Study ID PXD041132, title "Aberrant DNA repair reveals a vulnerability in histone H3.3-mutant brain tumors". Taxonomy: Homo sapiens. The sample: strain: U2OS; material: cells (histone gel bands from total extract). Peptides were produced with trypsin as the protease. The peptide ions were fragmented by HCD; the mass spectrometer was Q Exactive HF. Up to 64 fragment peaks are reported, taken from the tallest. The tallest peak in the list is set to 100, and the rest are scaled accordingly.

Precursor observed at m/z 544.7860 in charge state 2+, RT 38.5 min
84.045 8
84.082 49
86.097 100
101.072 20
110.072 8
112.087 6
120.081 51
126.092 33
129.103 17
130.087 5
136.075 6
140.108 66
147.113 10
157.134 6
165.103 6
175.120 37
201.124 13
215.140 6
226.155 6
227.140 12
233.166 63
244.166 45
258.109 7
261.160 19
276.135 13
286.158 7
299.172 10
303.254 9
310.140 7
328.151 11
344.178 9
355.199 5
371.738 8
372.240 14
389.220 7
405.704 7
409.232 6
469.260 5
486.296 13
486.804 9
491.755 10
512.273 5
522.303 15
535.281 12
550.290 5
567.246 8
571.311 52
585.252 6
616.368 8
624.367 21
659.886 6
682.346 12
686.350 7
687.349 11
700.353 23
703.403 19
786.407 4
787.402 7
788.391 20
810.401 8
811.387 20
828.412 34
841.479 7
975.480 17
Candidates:
  IFQEPTEPK	0.99
Mods: none
Calculated mass: 1087.5550 Da
Mass error: +2.3 ppm
Share of listed intensity explained: 59%
Bond coverage: 6 of 8
Protein match: Ribonucleoside-diphosphate reductase subunit M2 (RRM2, P31350)
Position in protein: 51-59
Taxon: Homo sapiens
Measured neutral mass: 1087.557 Da
Peak labels: immonium E-H2O = 84.045; immonium K-NH3 = 84.082; immonium L/I = 86.097; immonium Q = 101.072; immonium F = 120.081; y1-H2O = 129.103; y1-NH3 = 130.087; y1 = 147.113; y2-H2O = 226.155; y2-NH3 = 227.140; a2 = 233.166; y2 = 244.166; internal-QE = 258.109; b2 = 261.160; internal-FQ = 276.135; y5^2+ = 286.158; internal-EPT-H2O = 310.140; internal-EPT = 328.151; y3-H2O = 355.199; b3 = 389.220; y7-H2O^2+ = 405.704; y5 = 571.311; y6-H2O = 682.346; y6 = 700.353; y7-H2O = 810.401; y7-NH3 = 811.387; y7 = 828.412; y8 = 975.480